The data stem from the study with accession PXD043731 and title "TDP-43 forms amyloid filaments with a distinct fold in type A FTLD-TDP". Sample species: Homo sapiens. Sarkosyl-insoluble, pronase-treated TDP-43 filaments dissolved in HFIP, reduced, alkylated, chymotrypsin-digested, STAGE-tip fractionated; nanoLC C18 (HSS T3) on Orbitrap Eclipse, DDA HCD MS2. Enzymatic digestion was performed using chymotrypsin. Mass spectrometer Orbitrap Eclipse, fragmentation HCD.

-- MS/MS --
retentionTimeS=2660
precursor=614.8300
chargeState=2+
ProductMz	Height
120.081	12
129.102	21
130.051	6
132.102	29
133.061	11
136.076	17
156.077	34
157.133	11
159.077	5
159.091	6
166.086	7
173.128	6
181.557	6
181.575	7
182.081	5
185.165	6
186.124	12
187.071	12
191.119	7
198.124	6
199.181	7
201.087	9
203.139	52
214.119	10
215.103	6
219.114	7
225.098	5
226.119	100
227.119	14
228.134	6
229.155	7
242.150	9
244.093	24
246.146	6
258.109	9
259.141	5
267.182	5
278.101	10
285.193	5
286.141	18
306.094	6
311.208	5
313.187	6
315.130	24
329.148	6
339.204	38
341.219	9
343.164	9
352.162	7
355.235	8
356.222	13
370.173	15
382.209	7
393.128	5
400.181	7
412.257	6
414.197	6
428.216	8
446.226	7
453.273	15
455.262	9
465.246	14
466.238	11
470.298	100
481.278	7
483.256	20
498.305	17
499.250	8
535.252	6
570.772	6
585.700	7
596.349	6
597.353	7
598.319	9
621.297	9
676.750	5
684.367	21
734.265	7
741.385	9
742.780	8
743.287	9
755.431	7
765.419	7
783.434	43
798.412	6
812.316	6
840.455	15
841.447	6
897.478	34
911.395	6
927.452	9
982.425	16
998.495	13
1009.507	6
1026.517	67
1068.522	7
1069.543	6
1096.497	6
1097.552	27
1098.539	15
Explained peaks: y1 +L 132.102, y2 +A 203.139, y5 +GGE 446.226, b2 +GK 186.124, b3 +V 285.193, b5 +NV 498.305, b7 +DA 684.367, b8 +V 783.434, b9 +G 840.455, b10 +G 897.478, b11 +E 1026.517, b12 +A 1097.552, y5-H2O 428.216, y7-H2O 598.319, y10-NH3 927.452, b3-H2O 267.182, b4-NH3 382.209, b5-NH3 481.278, b8-H2O 765.419, b11-NH3 1009.507, int VGG 214.119, int AVG 228.134, int GGE 244.093, int GEA 258.109, int VDA 286.141, int VNV 313.187, int GGEA 315.130, int NVD 329.148, int DAVG 343.164, int NVDA 400.181
Potential peptides:
1) GKVNVDAVGGEAL | confident, 99%
PTMs: none; Precursor error: -0.4 ppm; Matched intensity: 38%; Species: Homo sapiens; Observed mass: 1227.645 Da; Order not fixed by the main ion series: G1-K2, N4-V5, D6-A7